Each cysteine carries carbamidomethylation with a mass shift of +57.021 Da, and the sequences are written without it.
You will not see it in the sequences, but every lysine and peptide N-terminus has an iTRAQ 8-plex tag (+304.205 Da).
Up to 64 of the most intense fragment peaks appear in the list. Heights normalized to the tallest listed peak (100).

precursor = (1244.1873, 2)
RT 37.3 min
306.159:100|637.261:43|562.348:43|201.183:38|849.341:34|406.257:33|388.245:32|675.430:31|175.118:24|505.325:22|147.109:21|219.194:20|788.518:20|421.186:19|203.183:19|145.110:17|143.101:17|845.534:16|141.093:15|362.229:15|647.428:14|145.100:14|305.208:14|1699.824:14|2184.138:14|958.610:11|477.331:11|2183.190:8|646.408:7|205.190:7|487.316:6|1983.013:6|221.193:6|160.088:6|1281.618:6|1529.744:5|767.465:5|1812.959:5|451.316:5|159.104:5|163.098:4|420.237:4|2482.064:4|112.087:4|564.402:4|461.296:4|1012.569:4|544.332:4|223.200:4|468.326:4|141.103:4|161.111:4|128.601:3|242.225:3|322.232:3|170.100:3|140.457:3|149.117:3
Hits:
1. TVGLLGLTFKPDTDDMR, confident
Monoisotopic mass: 2486.3664 Da; Mass error: -2.6 ppm; Intensity explained: 56%; Bond coverage: 13 of 16; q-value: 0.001; Stretches of unproven order: T8-F9, P11-D12, T13-D14
Ion assignments: y1 (175.118) | y2 (306.159) | y3 (421.186) | y5 (637.261) | y7 (849.341) | y8 (1281.618) | y10 (1529.744) | y12 (1699.824) | y13 (1812.959) | y15 (1983.013) | b1 (406.257) | b2 (505.325) | b3 (562.348) | b4 (675.430) | b5 (788.518) | b6 (845.534) | b7 (958.610) | b2-H2O (487.316) | b3-H2O (544.332) | a2 (477.331) | immonium R-NH3 (112.087)

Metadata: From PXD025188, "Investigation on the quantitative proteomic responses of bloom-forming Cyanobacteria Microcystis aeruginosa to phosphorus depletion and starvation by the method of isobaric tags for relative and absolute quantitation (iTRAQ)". Origin (species): Microcystis aeruginosa. Cells ground in liquid nitrogen, TCA/acetone precipitation, SDT lysis, FASP trypsin digestion, 8-plex iTRAQ labelling, pooled, SCX fractionation into 15 fractions, C18 nanoLC-MS/MS (60 min) on Q Exactive, positive mode, top-10 HCD. Proteolysis was carried out with trypsin. These are HCD spectra acquired on Q Exactive HF.